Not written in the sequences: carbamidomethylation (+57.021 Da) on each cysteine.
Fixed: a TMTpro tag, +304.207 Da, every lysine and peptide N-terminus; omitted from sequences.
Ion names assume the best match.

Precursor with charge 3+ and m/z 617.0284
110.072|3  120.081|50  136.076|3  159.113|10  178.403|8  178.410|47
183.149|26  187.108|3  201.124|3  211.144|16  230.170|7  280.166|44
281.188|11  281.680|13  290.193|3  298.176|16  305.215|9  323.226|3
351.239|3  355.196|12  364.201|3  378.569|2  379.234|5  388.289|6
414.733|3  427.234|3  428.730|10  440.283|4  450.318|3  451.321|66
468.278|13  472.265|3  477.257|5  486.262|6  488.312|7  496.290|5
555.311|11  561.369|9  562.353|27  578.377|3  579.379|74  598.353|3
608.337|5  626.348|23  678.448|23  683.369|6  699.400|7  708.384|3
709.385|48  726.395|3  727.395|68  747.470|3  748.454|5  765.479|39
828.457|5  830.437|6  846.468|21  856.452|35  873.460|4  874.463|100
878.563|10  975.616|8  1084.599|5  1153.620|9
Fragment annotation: immonium F (120.081), immonium Y (136.076), SV-CO internal (159.113), PL-CO internal (183.149), SV internal (187.108), LS internal (201.124), PL internal (211.144), PLS-H2O internal (280.166), y2-NH3++ (281.680), y2++ (290.193), PLS internal (298.176), intact tag (305.215), a1 (440.283), y1 (451.321), b1 (468.278), y6++ (488.312), b2 (555.311), y2-H2O (561.369), y2-NH3 (562.353), y2 (579.379), a3 (598.353), b3-H2O (608.337), b3 (626.348), y3 (678.448), a4 (699.400), b4-H2O (709.385), b4 (727.395), y4-H2O (747.470), y4-NH3 (748.454), y4 (765.479), a5 (846.468), b5-H2O (856.452), b5 (874.463), y5 (878.563), y6 (975.616), b7 (1084.599), b8-H2O (1153.620)
First choice: YSATFPLSVQK (99%)
Mods: only the fixed ones | Theoretical neutral mass: 1848.0642 Da | Share of listed intensity explained: 82% | Backbone bonds with an ion: 10 of 10 | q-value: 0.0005 | Source protein: Probable ATP-dependent RNA helicase DDX6 (DDX6, P26196) | Position in protein: 276-286 | Taxon: Homo sapiens | Observed mass: 1848.063 Da | Termini: one end was not made by the enzyme | Residues the ladder does not order: none

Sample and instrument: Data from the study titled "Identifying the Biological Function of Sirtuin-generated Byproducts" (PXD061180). The sample was obtained from Homo sapiens. Sample details: strain: HCT116; material: cell lysate; extract: soluble fraction after 48-58 °C heat gradient; multiplexed treatments: water control, O-acetyl-ADP-ribose, ADP-ribose, nicotinamide, NAD, AMP (1 mM each). Protein digestion was performed with trypsin. Run on Orbitrap Fusion Lumos, fragmented with HCD.